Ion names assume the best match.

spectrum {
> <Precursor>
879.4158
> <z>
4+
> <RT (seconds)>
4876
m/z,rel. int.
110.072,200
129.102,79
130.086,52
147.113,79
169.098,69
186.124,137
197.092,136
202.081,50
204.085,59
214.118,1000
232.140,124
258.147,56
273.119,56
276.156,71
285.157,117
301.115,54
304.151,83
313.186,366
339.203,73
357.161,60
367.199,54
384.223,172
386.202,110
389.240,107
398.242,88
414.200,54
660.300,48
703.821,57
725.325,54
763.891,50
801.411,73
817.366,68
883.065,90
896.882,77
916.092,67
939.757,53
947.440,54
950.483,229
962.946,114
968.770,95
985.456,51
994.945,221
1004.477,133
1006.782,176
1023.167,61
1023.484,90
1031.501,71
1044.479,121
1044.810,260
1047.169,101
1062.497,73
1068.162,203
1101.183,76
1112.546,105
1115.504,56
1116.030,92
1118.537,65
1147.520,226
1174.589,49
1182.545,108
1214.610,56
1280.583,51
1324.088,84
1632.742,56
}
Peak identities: 110.072 immonium H, 129.102 y1-H2O, 130.086 y1-NH3, 147.113 y1, 169.098 internal-PA, 186.124 a2, 197.092 b2-NH3, 202.081 internal-NS, 214.118 b2, 258.147 y2-H2O, 273.119 internal-NSA, 276.156 y2, 285.157 internal-NVA, 313.186 b3, 357.161 internal-PVC[+57.0215], 367.199 b4-NH3, 384.223 b4, 386.202 internal-ALNS, 389.240 y3, 398.242 internal-NVAL, 660.300 y11^2, 703.821 y12^2, 763.891 b15^2, 883.065 y23^3, 896.882 y15^2, 916.092 y24^3, 939.757 y25^3, 962.946 y17-CH4SO^2, 968.770 y26^3, 994.945 y17^2, 1004.477 b28^3, 1006.782 y27^3, 1044.479 y28^3, 1044.810 y28^3 iso1, 1068.162 y29^3, 1101.183 y30^3, 1118.537 y10-CH4SO, 1147.520 y20^2, 1182.545 y10, 1280.583 y22^2, 1324.088 y23^2, 1632.742 y14
Ranked matches:
1. VNVALNSAVSHEPAHPVC[+57.0215]PESHGEIM[+15.9949]MTDLEK (50%)
2. VNVALNSAVSHEPAHPVC[+57.0215]PESHGEIMM[+15.9949]TDLEK (50%)
Source protein: Multidrug and toxin extrusion protein 1 (Slc47a1, Q8K0H1) | Organism: Mus musculus | Observed mass: 3513.634 Da

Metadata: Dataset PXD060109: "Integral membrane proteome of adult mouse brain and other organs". Organism: Mus musculus. Digestion enzyme: trypsin.